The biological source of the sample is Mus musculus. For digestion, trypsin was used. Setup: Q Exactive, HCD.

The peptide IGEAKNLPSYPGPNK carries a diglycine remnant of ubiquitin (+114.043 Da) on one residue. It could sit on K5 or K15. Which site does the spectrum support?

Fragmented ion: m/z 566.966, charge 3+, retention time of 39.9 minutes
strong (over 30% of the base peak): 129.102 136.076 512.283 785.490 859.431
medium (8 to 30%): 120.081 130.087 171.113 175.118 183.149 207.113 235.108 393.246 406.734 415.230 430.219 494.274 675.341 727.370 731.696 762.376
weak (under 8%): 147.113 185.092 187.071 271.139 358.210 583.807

The signal assigned to y5 at 512.283, b6 at 727.370 and y8 at 859.431 is compatible with K5 and not with K15. The location is K5: IGEAK[GG]NLPSYPGPNK.

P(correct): 99%
Peak annotations: 147.11 (y1), 358.21 (y3), 415.23 (y4), 512.28 (y5), 675.34 (y6), 762.38 (y7), 859.43 (y8), 430.22 (y8++), 171.11 (b2), 727.37 (b6), 129.10 (y1-H2O), 130.09 (y1-NH3), 185.09 (internal PS), 187.07 (internal GE), 136.08 (imm Y)